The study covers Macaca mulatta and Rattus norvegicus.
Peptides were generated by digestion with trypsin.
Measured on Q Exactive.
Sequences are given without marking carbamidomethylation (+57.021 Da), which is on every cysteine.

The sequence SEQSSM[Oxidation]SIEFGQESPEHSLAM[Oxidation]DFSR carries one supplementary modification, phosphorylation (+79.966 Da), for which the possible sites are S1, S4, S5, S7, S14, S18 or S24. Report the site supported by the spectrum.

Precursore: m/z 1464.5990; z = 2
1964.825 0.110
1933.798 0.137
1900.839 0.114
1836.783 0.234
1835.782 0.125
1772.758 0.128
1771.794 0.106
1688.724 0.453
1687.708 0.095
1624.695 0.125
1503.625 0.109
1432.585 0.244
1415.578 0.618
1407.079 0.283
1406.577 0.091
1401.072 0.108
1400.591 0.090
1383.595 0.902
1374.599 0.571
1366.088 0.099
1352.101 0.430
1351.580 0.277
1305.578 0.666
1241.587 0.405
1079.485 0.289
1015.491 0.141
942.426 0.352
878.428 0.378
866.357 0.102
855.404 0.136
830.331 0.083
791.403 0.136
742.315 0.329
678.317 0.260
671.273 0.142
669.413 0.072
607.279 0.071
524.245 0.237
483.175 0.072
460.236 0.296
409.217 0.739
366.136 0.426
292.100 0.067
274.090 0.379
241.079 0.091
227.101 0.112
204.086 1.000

y8 at 942.426, y9 at 1079.485 and y11 at 1305.578 will fit S14 but will not fit S18. Ion evidence (b8 at 866.357 and y16 at 1933.798) fits S14, not S7. b8 at 866.357 and y16 at 1933.798 can be matched with the modification on S14, but not with it on S5. The modification resides on S14; written in full, SEQSSM[Oxidation]SIEFGQES[Phospho]PEHSLAM[Oxidation]DFSR.

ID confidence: 90%
Fragment matches: 409.217 y3 +FSR | 524.245 y4 +D | 671.273 y5 +M[Oxidation] | 742.315 y6 +A | 855.404 y7 +L | 942.426 y8 +S | 1079.485 y9 +H | 1305.578 y11 +PE | 1933.798 y16 | 866.357 b8 | 607.279 y5-CH4SO | 678.317 y6-CH4SO | 791.403 y7-CH4SO | 878.428 y8-CH4SO | 1015.491 y9-CH4SO | 1241.587 y11-CH4SO | 1374.599 y12-H3PO4 | 1503.625 y13-H3PO4 | 1688.724 y15-H3PO4 | 1835.782 y16-H3PO4 | 1964.825 y17-H3PO4 | 1415.578 precursor-H3PO4(2+) | 1432.585 precursor-CH4SO(2+) | 227.101 internal-PE | 1836.783 y16-H3PO4+i